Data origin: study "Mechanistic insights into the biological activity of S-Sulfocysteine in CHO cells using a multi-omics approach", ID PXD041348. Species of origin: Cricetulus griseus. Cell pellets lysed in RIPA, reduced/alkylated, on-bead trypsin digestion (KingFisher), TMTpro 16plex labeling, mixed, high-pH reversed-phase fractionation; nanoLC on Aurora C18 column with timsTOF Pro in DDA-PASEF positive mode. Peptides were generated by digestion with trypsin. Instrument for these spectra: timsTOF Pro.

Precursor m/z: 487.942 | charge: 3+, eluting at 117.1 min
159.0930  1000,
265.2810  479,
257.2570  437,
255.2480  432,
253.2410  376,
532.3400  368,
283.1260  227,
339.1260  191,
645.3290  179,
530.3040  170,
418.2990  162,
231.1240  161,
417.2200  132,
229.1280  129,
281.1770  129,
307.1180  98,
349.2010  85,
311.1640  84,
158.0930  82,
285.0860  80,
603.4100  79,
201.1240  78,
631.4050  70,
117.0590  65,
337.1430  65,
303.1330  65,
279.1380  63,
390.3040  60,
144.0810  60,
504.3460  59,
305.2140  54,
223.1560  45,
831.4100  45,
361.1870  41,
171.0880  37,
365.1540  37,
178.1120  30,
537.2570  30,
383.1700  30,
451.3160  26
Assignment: [TMTpro]-LNVWDIGGQR
Chance of being right: 0.99
Mods: a TMTpro tag on the N-terminus
Elemental formula: C59[13C]7H105N17[15N]2O18
Calculated mass: 1460.8061 Da
Intensity explained: 41%
Protein's organism: Cricetulus griseus
Observed mass: 1460.804 Da
Assignments: y1-NH3 at 158.0930, immonium W at 159.0930, cleaved tag at 305.2140, a1 at 390.3040, y4 at 417.2200, b1 at 418.2990, a2 at 504.3460, y5 at 530.3040, b2 at 532.3400, a3 at 603.4100, b3 at 631.4050, y6 at 645.3290, y7 at 831.4100